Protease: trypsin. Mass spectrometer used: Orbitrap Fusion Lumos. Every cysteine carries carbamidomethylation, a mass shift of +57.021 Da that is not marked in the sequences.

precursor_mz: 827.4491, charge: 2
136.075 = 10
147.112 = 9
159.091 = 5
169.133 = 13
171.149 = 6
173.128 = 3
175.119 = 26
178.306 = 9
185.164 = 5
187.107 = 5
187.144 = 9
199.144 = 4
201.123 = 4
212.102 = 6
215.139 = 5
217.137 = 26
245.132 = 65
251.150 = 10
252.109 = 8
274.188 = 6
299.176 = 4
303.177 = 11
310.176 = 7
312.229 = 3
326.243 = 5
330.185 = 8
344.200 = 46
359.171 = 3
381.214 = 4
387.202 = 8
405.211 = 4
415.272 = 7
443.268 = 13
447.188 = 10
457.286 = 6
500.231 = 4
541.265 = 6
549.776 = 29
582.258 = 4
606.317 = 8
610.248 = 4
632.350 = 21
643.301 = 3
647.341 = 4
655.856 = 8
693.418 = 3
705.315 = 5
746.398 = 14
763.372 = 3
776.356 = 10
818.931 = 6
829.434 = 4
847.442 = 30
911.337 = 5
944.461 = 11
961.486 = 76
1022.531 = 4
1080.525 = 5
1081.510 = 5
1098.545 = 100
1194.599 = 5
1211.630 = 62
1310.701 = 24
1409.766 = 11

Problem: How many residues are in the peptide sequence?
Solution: Length: 14 residues.

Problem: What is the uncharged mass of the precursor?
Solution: 1652.884 Da, found by subtracting 1.00728 from the m/z and multiplying the difference by 2.

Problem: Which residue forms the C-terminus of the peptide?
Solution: Arginine, symbol R.

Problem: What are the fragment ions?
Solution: y1 at 175.119; y2 at 274.188; y5 at 632.350; y6 at 746.398; y7 at 847.442; y8 at 961.486; y9 at 1098.545; y9++ at 549.776; y10 at 1211.630; y10++ at 606.317; y11 at 1310.701; y11++ at 655.856; y12 at 1409.766; b2 at 245.132; b3 at 344.200; b4 at 443.268; b6 at 693.418; y7-H2O at 829.434; y8-NH3 at 944.461; y9-H2O at 1080.525; y9-NH3 at 1081.510; y9-NH3++ at 541.265; y10-NH3 at 1194.599; y11-NH3++ at 647.341; a2 at 217.137; a4 at 415.272; precursor-NH3++ at 818.931; internal-VV-CO at 171.149; internal-VV at 199.144; internal-NP at 212.102; internal-LH at 251.150; internal-HN at 252.109; internal-VVL at 312.229; internal-MVV at 330.185; internal-PNF at 359.171

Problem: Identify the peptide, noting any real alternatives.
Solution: {"LMVVLHNTNPNFVR": 0.99}

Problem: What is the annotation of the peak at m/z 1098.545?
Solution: The ion observed at m/z 1098.545 is y9. It represents the last 9 residues (HNTNPNFVR), charge 1+.

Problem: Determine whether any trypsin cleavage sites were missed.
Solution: None were missed.

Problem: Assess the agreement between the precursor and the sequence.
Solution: The calculated m/z comes out at 827.4483, for an error of +0.9 ppm.